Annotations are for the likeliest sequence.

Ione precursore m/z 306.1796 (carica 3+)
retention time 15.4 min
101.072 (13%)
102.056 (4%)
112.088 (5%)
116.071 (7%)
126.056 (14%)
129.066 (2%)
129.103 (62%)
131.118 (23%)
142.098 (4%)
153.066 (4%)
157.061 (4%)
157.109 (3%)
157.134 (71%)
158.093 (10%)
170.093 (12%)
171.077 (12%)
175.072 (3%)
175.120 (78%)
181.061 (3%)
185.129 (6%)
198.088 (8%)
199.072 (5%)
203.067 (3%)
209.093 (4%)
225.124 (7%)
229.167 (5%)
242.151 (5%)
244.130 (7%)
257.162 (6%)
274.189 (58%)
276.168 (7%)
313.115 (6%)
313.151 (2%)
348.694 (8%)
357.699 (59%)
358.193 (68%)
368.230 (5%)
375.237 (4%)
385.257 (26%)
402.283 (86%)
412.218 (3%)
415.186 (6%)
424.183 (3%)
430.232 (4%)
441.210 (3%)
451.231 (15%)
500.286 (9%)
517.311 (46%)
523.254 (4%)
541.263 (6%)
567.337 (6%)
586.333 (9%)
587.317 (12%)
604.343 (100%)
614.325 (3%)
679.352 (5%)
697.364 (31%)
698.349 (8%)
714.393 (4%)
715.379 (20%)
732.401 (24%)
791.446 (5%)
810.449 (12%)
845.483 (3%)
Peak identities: 101.07: imm. Q; 112.09: imm. R-NH3; 157.11: y1-H2O; 157.13: a2; 158.09: y1-NH3; 175.07: int(SD-CO); 175.12: y1; 185.13: b2; 203.07: int(SD); 242.15: int(LQ); 244.13: int(DK); 257.16: y2-NH3; 274.19: y2; 357.70: y6-H2O++; 358.19: y6-NH3++; 385.26: y3-NH3; 402.28: y3; 430.23: int(SDKV); 500.29: y4-NH3; 517.31: y4; 586.33: y5-H2O; 587.32: y5-NH3; 604.34: y5; 714.39: y6-H2O; 715.38: y6-NH3; 732.40: y6; 845.48: y7
Candidate peptides:
1. ALQSDKVR	0.99
Elemental formula: C38H69N13O13; Precursor error: +3.5 ppm; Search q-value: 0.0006; From protein: Lipoprotein (HMPREF9195_02372, A0AA87NN64); Position in protein: 244-251; Order not fixed by the main ion series: none

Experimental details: Conditions of this sample: organism: Treponema sp. T19; material: cell pellet. For digestion, trypsin was used. Spectrometer: Q Exactive.